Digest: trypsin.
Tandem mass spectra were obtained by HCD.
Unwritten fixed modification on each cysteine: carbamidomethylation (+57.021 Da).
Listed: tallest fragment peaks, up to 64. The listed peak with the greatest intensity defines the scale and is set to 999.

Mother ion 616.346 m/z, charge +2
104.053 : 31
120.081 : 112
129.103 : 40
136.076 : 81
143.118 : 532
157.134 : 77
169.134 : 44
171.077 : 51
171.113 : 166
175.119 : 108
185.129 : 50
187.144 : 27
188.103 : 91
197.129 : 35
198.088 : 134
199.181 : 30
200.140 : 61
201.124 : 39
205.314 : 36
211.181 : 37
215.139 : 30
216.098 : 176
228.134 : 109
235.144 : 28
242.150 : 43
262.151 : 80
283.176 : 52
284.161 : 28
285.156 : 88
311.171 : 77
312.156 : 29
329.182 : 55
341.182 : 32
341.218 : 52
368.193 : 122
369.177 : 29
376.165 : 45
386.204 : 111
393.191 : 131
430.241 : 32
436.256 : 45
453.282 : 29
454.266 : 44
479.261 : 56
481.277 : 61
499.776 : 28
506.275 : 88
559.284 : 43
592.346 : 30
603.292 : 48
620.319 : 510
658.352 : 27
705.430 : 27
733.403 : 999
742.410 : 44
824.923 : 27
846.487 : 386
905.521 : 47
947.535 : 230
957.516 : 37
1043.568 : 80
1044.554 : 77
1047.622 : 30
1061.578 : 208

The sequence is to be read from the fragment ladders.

The precursor, m/z 616.346 with charge state 2+, has neutral mass 1230.677 Da.

Starting from water plus a proton (19.018), the y series reads from the C-terminus:
y1 175.119: +156.101 = R
y2 262.151: +87.032 = S
y3 393.191: +131.040 = M
y4 506.275: +113.084 = L/I
y5 620.319: +114.044 = N
y6 733.403: +113.084 = L/I
y7 846.487: +113.084 = L/I
y8 947.535: +101.048 = T
y9 1061.578: +114.043 = N
Intact peptide (MH+) less the final y ion: 170.11 = a gap that may be A + V, or G + L/I (this step gives no order)

b series, read from the N-terminus, starting from a proton (1.007):
b2 171.113: +170.106 = a gap that may be A + V, or G + L/I (this step gives no order)
b3 285.156: +114.043 = N
b4 386.204: +101.048 = T

That gives (170.106 Da)NTLLNLMSR; these steps do not settle the rest. Read L as L or I.

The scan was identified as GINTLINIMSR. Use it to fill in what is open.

The gap of 170.106 is GI, calculated 170.106.
Its calculated mass is 1230.675 Da, and the precursor gives 1230.677.

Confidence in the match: 0.99
Fragment annotation:
y1 175.119
y2 262.151
y3 393.191
y4 506.275
y5 620.319
y6 733.403
y7 846.487
y8 947.535
y9 1061.578
b2 171.113
b3 285.156
b4 386.204
y3-NH3 376.165
y5-NH3 603.292
y9-H2O 1043.568
y9-NH3 1044.554
b4-H2O 368.193
b4-NH3 369.177
b5-H2O 481.277
a2 143.118
int. TL-CO 187.144
int. NT-CO 188.103
int. TL-H2O 197.129
int. NT-H2O 198.088
int. IN-CO 200.140
int. TL 215.139
int. NT 216.098
int. IN 228.134
int. INT-H2O 311.171
int. INT 329.182
int. LIN 341.218
M immonium 104.053